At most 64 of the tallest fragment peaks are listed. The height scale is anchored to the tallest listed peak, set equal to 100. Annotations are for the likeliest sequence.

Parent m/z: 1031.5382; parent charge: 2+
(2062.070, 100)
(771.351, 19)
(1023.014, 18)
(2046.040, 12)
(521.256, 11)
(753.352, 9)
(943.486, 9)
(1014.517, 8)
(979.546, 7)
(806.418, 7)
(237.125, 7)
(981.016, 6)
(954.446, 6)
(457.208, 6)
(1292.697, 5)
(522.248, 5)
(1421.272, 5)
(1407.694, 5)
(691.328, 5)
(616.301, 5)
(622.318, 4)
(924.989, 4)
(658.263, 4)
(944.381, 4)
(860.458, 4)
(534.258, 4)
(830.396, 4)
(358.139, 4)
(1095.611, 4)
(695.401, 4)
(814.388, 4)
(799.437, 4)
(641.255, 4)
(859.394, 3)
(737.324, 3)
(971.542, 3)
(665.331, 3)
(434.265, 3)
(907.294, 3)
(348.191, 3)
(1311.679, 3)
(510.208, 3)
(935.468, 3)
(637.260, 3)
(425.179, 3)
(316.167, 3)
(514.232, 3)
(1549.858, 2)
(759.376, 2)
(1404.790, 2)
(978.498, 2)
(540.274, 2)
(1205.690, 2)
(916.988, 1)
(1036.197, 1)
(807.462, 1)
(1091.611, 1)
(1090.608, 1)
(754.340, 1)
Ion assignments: 521.256 y5; 806.418 y8 +ALT; 978.498 y10 +AT; 1091.611 y11 +I; 1404.790 y14 +LSI; 860.458 y18 2+; 924.989 y19 2+ +E; 457.208 b4; 514.232 b5 +G; 771.351 b8 +GSL; 641.255 b7-NH3; 753.352 b8-H2O; 754.340 b8-NH3; 954.446 b10-NH3; 1023.014 precursor-NH3 2+; 2062.070 precursor
Candidate sequences:
#1 NVENGGSLSIIATALTETGSK, very strong, 99%
PTMs: none
Calculated monoisotopic mass: 2061.0590 Da
Precursor mass error: +1.4 ppm
Matched intensity: 54%
Protein's organism: Flavobacterium johnsoniae
Residues whose order the peaks leave open: N1-V2, G6-S7, S9-I10, A12-T13, A14-T16, E17-K21

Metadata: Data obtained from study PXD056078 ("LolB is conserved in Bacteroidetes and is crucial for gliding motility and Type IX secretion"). Sample source (organism): Flavobacterium johnsoniae. enzyme=trypsin. Instrument = timsTOF Pro.